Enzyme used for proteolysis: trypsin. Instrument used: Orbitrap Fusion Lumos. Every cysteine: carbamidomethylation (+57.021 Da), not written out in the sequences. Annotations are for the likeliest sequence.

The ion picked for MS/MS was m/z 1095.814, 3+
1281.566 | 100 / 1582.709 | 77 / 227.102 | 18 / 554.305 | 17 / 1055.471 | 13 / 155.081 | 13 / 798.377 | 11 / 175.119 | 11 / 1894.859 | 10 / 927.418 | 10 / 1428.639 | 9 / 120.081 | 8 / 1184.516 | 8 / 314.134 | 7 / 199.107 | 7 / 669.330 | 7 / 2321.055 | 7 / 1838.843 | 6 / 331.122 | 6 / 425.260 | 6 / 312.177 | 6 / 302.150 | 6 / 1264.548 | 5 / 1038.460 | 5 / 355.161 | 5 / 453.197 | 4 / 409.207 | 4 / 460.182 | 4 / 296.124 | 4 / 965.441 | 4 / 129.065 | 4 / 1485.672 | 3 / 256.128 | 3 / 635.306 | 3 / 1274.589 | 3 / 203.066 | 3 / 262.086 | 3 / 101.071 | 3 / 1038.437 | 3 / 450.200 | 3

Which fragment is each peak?
175.119 y1 +R, 312.177 y2 +H, 425.260 y3 +L, 554.305 y4 +E, 669.330 y5 +D, 798.377 y6 +E, 927.418 y7 +E, 1055.471 y8 +Q, 1184.516 y9 +E, 1281.566 y10 +P, 1428.639 y11 +F, 1485.672 y12 +G, 1582.709 y13 +P, 1894.859 y17, 2321.055 y21, 129.065 b2 +GA, 331.122 b4 +DS, 1264.548 y10-NH3, 460.182 b5-H2O, 101.071 a2, 155.081 GP internal, 199.107 TP internal, 203.066 DS internal, 227.102 PE internal, 256.128 PGT internal, 262.086 CT internal, 296.124 PES-H2O internal, 302.150 PGF internal, 314.134 PES internal, 355.161 PEQ internal, 453.197 PEPE internal, 120.081 F immonium

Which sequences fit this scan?
* GADSFCTPEPESLGPGTPGFPEQEEDELHR | 0.99

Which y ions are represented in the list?
y1, y2, y3, y4, y5, y6, y7, y8, y9, y10, y11, y12, y13, y17 and y21.